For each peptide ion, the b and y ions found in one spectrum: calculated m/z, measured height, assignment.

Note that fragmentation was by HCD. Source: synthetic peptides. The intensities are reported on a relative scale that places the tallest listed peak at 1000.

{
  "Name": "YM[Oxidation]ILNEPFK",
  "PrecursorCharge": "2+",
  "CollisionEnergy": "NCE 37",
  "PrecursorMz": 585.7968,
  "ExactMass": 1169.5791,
  "mzs": [147.113, 294.181, 311.106, 391.234, 424.190, 520.277, 634.320, 747.404, 780.360, 860.488, 1007.523],
  "intensities": [200, 190, 450, 1000, 90, 90, 230, 360, 20, 390, 30],
  "ion": ["y1+", "y2+", "b2+", "y3+", "b3+", "y4+", "y5+", "y6+", "b6+", "y7+", "y8+"]
}

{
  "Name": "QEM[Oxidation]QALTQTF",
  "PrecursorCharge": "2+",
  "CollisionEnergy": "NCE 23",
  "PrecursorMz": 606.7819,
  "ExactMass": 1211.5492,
  "mzs": [166.086, 258.108, 267.134, 395.193, 405.144, 496.240, 533.202, 604.240, 609.324, 717.324, 818.371, 946.430, 1047.478],
  "intensities": [380, 40, 1000, 160, 110, 360, 50, 330, 50, 890, 320, 440, 110],
  "ion": ["y1+", "b2+", "y2+", "y3+", "b3+", "y4+", "b4+", "b5+", "y5+", "b6+", "b7+", "b8+", "b9+"]
}

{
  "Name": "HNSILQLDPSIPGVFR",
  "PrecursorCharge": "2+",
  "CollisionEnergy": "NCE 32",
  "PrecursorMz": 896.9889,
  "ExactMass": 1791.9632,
  "mzs": [175.119, 252.109, 322.187, 339.141, 452.225, 565.309, 575.330, 688.414, 693.368, 775.446, 806.452, 872.499, 921.479, 987.526, 1100.610, 1218.648, 1228.668, 1341.753, 1454.837, 1541.869, 1655.911],
  "intensities": [50, 370, 30, 150, 130, 110, 240, 20, 80, 10, 50, 1000, 150, 110, 80, 20, 90, 110, 30, 70, 20],
  "ion": ["y1+", "b2+", "y2+", "b3+", "b4+", "b5+", "y5+", "y6+", "b6+", "y7+", "b7+", "y8+", "b8+", "y9+", "y10+", "b11+", "y11+", "y12+", "y13+", "y14+", "y15+"]
}

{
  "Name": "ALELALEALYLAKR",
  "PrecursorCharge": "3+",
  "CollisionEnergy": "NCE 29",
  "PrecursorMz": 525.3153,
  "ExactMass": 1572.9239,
  "mzs": [175.119, 185.128, 303.214, 314.171, 325.703, 374.251, 382.245, 417.763, 427.255, 482.285, 487.335, 498.292, 538.827, 574.345, 630.887, 650.398, 695.409, 740.419, 751.951, 763.482, 834.520, 963.562, 1076.646, 1147.683],
  "intensities": [30, 430, 20, 260, 10, 40, 20, 60, 50, 140, 50, 30, 250, 460, 500, 110, 1000, 10, 50, 70, 100, 90, 40, 30],
  "ion": ["y1+", "b2+", "y2+", "b3+", "y5++", "y3+", "y6++", "y7++", "b4+", "y8++", "y4+", "b5+", "y9++", "y10++", "y11++", "y5+", "y12++", "b7+", "y13++", "y6+", "y7+", "y8+", "y9+", "y10+"]
}